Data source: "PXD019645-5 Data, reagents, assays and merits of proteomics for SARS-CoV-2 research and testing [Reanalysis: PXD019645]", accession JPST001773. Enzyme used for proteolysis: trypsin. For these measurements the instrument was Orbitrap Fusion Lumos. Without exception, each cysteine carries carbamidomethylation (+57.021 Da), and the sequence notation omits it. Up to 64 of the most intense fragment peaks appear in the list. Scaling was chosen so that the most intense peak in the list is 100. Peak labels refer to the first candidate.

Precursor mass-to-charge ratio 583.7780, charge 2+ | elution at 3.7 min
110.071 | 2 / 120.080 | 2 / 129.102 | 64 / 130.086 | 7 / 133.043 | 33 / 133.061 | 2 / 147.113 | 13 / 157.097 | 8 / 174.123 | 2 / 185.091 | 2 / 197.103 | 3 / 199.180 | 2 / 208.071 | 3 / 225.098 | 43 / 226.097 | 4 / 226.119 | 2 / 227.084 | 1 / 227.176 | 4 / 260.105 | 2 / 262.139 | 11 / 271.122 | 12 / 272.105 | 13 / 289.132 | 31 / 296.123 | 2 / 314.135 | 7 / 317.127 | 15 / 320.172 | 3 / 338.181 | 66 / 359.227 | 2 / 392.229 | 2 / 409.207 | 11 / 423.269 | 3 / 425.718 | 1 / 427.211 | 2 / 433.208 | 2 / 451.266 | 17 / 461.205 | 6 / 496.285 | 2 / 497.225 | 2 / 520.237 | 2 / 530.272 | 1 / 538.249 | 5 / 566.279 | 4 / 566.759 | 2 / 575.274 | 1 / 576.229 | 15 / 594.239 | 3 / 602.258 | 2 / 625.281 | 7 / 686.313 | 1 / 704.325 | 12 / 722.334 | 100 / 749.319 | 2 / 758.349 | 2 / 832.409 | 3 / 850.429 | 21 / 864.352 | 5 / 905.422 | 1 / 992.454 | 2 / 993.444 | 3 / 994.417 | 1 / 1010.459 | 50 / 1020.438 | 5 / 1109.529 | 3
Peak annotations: 147.11 is y1 | 262.14 is y2 | 409.21 is y3 | 538.25 is y4 | 625.28 is y5 | 722.33 is y6 | 850.43 is y7 | 425.72 is y7++ | 1010.46 is y8 | 1109.53 is y9 | 157.10 is b2 | 317.13 is b3 | 758.35 is b7 | 905.42 is b8 | 1020.44 is b9 | 130.09 is y1-NH3 | 520.24 is y4-H2O | 704.33 is y6-H2O | 992.45 is y8-H2O | 497.23 is y8-NH3++ | 427.21 is b4-H2O | 129.10 is a2 | 289.13 is a3 | 185.09 is int(PS) | 260.11 is int(VC) | 296.12 is int(PSE-H2O) | 314.14 is int(PSE) | 461.21 is int(PSEF) | 576.23 is int(PSEFD) | 120.08 is immonium F | 133.04 is immonium C(cam)
Proposed peptide: GVCKPSEFDK
Confidence: 99%
Lower-ranked matches: -
PTMs: only the fixed ones; Monoisotopic mass: 1165.5438 Da; Precursor mass error: -2.0 ppm; Bonds covered: 9 of 9; Order taken from the database: none